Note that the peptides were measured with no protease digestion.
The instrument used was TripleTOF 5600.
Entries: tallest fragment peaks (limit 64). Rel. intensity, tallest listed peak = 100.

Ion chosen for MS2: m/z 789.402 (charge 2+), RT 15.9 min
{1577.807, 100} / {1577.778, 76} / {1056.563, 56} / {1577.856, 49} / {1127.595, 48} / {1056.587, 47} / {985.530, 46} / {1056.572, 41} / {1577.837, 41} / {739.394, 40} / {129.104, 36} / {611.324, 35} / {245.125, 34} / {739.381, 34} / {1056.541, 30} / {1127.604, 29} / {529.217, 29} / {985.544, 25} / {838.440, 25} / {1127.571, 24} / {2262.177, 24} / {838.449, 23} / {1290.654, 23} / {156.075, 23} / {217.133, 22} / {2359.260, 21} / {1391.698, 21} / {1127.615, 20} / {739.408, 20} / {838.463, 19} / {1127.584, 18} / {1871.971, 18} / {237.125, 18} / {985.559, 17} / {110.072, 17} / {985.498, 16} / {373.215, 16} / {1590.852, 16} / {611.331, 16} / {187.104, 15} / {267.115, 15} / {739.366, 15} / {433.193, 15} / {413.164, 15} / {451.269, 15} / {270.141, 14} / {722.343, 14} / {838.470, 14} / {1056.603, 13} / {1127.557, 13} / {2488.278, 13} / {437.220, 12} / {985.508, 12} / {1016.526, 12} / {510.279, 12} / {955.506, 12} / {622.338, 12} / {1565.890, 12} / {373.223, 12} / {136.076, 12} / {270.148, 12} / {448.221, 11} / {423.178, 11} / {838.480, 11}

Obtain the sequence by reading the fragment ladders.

The precursor's neutral mass is 1576.789 Da, given m/z 789.402 and charge 2+.

y series read C-terminus first; origin at water plus a proton (19.018):
y 373.223: +354.205 = an unresolved gap
y 510.279: +137.056 = H
y 611.324: +101.045 = T
y 739.381: +128.057 = Q
y 838.449: +99.068 = V
y 985.530: +147.081 = F
y 1056.563: +71.033 = A
y 1127.595: +71.032 = A
y 1290.654: +163.059 = Y
y 1391.698: +101.044 = T
What is left from the last y ion to MH+: 186.10 = perhaps W, or S + V (order unknown)

Together the steps give <gap 186.10>TYAAFVQTH<gap 354.205>, with each open stretch written as its mass.

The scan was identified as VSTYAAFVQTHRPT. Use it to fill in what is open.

186.10: VS, 186.100 by calculation
354.205: RPT, 354.202 by calculation
Total: 1576.800 Da calculated, 1576.789 Da from the precursor.

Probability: 99%
Peak assignments: 110.072 = immonium H, 136.076 = immonium Y, 187.104 = b2, 270.148 = b3-H2O, 373.223 = y3, 510.279 = y4, 611.324 = y5, 722.343 = b7-H2O, 739.381 = y6, 838.449 = y7, 985.530 = y8, 1056.563 = y9, 1127.595 = y10, 1290.654 = y11, 1391.698 = y12, 1577.807 = p